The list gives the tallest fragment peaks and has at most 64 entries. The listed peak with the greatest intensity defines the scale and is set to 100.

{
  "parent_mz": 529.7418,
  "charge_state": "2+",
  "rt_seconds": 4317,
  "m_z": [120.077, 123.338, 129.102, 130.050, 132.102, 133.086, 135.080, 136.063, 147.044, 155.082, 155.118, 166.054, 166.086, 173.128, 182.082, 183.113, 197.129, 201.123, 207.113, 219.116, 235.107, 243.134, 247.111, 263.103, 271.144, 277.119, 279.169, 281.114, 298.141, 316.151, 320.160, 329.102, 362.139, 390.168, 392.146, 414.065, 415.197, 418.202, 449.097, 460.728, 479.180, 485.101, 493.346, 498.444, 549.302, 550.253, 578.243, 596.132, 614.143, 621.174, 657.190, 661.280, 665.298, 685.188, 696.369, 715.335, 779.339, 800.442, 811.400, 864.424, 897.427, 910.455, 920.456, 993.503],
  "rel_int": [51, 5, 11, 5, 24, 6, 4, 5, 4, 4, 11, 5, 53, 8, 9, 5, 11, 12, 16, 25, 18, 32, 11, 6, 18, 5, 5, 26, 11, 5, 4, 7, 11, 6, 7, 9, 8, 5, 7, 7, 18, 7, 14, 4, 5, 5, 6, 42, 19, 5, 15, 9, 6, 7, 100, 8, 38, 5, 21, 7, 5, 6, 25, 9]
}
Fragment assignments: 166.086 (y1); 207.113 (a2); 235.107 (b2); 263.103 (y2-H2O); 281.114 (y2); 479.180 (b4); 550.253 (a5); 578.243 (b5); 661.280 (b6-H2O)
Proposed peptide: SFEDVTVDF (very high)
Mods: none
Calculated mass: 1057.4604 Da
Mass error: +8.2 ppm
Matched intensity: 18%
Bonds covered: 5 of 8
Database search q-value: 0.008
Order not shown by the fragments: S1-F2, E3-D4, T6-V7

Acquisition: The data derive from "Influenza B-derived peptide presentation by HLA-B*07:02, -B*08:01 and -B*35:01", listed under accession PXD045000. The sample material stems from Homo sapiens. Sample details: strain: C1R.B*35:01; material: B-lymphoblastoid cells; genotype: transfected with HLA-B*35:01; treatment: uninfected; extract: HLA class I peptides immunopurified with W6/32 antibody; fraction: pool 6. No protease was used to prepare these peptides. The peptides were measured on Q Exactive.